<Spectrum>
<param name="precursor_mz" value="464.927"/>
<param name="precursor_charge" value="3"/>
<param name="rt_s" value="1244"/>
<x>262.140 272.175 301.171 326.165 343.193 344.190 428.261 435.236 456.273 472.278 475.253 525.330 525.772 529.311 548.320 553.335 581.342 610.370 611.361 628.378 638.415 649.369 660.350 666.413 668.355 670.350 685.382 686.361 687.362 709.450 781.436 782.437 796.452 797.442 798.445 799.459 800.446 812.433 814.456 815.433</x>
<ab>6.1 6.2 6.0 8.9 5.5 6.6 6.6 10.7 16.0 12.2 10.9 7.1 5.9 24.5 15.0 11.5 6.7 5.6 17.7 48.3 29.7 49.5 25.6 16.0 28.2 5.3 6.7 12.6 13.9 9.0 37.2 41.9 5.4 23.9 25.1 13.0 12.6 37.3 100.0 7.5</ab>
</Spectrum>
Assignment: KITTHYTIYPR
How sure: 99%
Modifications: none
Intensity explained: 19%
Stretches of unproven order: K1-T3, P10-R11
Peak annotations: 272.175: y2, 435.236: y3, 475.253: y7++, 525.772: y8++, 548.320: y4, 581.342: b5, 649.369: y5, 812.433: y6

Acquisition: Sample organism: Adineta vaga. Sample details: material: whole animal soluble protein extract. The proteins were cleaved with trypsin. Recorded on timsTOF Pro.